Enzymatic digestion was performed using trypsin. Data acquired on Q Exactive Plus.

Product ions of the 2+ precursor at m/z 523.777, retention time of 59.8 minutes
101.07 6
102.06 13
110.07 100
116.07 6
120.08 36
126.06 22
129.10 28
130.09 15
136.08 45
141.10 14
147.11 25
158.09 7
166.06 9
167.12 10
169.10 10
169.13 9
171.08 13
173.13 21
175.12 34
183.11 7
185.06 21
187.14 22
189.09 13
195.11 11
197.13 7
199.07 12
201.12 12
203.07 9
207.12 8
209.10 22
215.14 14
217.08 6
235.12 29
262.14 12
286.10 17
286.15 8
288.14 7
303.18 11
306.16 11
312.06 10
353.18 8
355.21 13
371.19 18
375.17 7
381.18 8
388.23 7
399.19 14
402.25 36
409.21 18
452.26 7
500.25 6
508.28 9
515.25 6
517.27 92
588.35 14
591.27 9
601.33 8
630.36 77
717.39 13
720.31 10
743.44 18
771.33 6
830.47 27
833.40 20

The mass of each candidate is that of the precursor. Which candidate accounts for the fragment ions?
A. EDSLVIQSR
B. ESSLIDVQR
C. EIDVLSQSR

Answer B: ESSLIDVQR.

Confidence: almost certain
Annotation:
imm. Q: 101.07
a1: 102.06
y1-NH3: 158.09
y1: 175.12
a2: 189.09
b2-H2O: 199.07
b2: 217.08
b3-H2O: 286.10
y2-NH3: 286.15
y2: 303.18
b4-H2O: 399.19
y3: 402.25
y4-NH3: 500.25
y4: 517.27
y5: 630.36
y6: 743.44
y7: 830.47